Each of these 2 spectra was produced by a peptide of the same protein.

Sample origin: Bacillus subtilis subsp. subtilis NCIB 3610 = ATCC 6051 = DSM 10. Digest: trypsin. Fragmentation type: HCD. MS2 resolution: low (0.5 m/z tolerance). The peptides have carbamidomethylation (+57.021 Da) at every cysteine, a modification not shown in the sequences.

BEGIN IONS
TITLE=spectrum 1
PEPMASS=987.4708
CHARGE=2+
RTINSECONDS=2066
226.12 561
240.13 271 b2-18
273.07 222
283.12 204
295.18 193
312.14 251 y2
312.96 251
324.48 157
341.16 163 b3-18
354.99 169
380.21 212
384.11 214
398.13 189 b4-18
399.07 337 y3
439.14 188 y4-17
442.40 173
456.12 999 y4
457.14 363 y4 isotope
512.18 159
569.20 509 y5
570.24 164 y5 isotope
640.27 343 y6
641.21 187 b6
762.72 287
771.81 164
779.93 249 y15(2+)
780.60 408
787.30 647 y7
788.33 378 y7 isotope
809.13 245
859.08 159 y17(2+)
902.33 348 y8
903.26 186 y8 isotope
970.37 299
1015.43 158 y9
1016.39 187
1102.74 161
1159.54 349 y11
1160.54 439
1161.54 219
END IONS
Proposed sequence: EQTGPQSSGSLDFAIGSHR
Confidence: 99%

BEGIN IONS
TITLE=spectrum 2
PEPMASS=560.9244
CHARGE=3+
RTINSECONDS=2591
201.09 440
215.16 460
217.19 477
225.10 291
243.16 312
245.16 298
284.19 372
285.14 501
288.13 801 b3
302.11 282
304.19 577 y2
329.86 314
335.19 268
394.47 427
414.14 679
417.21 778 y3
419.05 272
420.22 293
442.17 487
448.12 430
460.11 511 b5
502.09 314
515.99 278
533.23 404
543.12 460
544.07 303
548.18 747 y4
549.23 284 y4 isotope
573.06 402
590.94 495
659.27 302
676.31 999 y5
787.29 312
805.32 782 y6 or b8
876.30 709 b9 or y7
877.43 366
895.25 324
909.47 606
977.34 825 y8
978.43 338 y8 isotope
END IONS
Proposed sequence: TADGDMITAEQMLER
Confidence: 99%

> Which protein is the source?
Uncharacterized ABC transporter ATP-binding protein YfmR (yfmR, O06476).

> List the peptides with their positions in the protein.
EQTGPQSSGSLDFAIGSHR (295-313), TADGDMITAEQMLER (412-426).

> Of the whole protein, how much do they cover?
34 of 629 residues; coverage 5%.